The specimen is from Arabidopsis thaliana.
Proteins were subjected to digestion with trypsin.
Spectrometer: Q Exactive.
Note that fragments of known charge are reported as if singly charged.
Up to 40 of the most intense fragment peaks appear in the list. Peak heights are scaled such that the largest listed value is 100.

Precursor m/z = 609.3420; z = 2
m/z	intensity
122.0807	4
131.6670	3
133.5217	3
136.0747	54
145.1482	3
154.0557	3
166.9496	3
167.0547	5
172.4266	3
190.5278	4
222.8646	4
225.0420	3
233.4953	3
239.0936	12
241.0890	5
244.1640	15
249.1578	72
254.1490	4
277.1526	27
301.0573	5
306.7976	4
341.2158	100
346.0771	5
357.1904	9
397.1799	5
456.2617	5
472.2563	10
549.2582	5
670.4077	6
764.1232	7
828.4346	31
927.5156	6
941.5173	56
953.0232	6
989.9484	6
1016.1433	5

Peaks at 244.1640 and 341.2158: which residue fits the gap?
The spacing of 97.0518 matches proline (P), whose residue mass is 97.0528.

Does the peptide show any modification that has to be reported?
None to report.

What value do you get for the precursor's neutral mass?
Taking the proton mass 1.00728 off the m/z and then multiplying by 2 gives 1216.669 Da.

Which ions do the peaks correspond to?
{"y2": 244.1640, "y3": 341.2158, "y4": 472.2563, "y7": 828.4346, "y8": 941.5173, "b2": 277.1526, "a2": 249.1578, "LGW internal": 357.1904, "Y immonium": 136.0747}

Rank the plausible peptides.
- YLLGWLMPPK - very strong